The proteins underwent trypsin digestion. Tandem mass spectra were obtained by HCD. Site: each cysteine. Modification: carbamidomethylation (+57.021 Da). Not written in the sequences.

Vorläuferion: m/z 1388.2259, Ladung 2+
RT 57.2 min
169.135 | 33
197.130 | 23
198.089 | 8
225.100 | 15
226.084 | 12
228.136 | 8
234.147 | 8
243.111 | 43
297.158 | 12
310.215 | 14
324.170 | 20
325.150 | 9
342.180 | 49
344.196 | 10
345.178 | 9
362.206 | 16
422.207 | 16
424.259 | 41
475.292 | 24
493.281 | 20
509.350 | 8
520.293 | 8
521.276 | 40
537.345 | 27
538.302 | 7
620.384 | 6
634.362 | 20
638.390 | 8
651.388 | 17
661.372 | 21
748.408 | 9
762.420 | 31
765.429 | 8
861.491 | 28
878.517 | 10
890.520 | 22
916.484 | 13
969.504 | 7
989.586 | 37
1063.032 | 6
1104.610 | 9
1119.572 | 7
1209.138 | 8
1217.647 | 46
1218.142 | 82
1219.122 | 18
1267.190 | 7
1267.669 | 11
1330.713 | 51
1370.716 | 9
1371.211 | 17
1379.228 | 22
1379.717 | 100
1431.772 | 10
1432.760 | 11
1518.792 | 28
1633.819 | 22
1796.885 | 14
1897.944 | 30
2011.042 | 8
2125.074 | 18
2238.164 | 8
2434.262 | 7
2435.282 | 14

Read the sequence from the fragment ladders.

Precursor neutral mass is 2774.437 Da (m/z 1388.2259, charge state 2+).

y series | from C-terminus | start H2O + H+ (19.018):
y2 234.147: +215.129 = possibly K + S
y3 362.206: +128.059 = Q
y4 475.292: +113.086 = L/I
y5 661.372: +186.080 = W
y6 762.420: +101.048 = T
y7 890.520: +128.100 = K
y8 989.586: +99.066 = V
y9 1104.610: +115.024 = D
y11 1330.713: +226.103 = possibly E + P
y12 1431.772: +101.059 = T
y13 1518.792: +87.020 = S
y14 1633.819: +115.027 = D
y15 1796.885: +163.066 = Y
y16 1897.944: +101.059 = T
y18 2125.074: +227.130 = possibly A + R, or L/I + N, or Q + V
y19 2238.164: +113.090 = L/I
Interval from the last y ion to the full peptide (MH+): 537.28 = a gap, not read here

With a proton (1.007) as the starting point, the b ladder from the N-terminus reads:
b2 243.111: +242.104 = possibly N + Q
b3 342.180: +99.069 = V
b5 538.302: +196.122 = possibly P + V
b6 651.388: +113.086 = L/I
b7 765.429: +114.041 = N
b8 878.517: +113.088 = L/I

Result: <gap 242.104>V<gap 196.122>LNLTYDST<gap 226.103>DVKTWLQ<gap 215.129>, incomplete where a mass is shown. Read L as L or I.

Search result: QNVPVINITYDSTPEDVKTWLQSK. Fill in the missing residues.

The gap of 242.104 is QN, calculated 242.102.
The gap of 196.122 is PV, calculated 196.121.
The gap of 226.103 is PE, calculated 226.095.
The gap of 215.129 is SK, calculated 215.127.
Peptide mass: 2774.413 Da (calculated).

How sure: firm
Matched peaks:
| m/z | ion |
|---|---|
| 169.14 | internal-VP-28 |
| 197.13 | internal-VP |
| 225.10 | b2-18 |
| 226.08 | b2-17 |
| 228.14 | internal-IN |
| 234.15 | y2 |
| 243.11 | b2 |
| 310.22 | internal-PVI |
| 324.17 | b3-18 |
| 325.15 | b3-17 |
| 342.18 | b3 |
| 344.20 | y3-18 |
| 345.18 | y3-17 |
| 362.21 | y3 |
| 422.21 | b4-17 |
| 424.26 | internal-PVIN |
| 475.29 | y4 |
| 520.29 | b5-18 |
| 521.28 | b5-17 |
| 537.35 | internal-PVINI |
| 538.30 | b5 |
| 634.36 | b6-17 |
| 638.39 | internal-PVINIT |
| 651.39 | b6 |
| 661.37 | y5 |
| 748.41 | b7-17 |
| 762.42 | y6 |
| 765.43 | b7 |
| 861.49 | b8-17 |
| 878.52 | b8 |
| 890.52 | y7 |
| 989.59 | y8 |
| 1063.03 | y18^2 |
| 1104.61 | y9 |
| 1119.57 | y19^2 |
| 1217.65 | y21^2 |
| 1218.14 | y21^2 iso1 |
| 1330.71 | y11 |
| 1379.23 | precursor-18^2 |
| 1379.72 | precursor-17^2 |
| 1431.77 | y12 |
| 1518.79 | y13 |
| 1633.82 | y14 |
| 1796.89 | y15 |
| 1897.94 | y16 |
| 2125.07 | y18 |
| 2238.16 | y19 |
| 2434.26 | y21 |
| 2435.28 | y21 iso1 |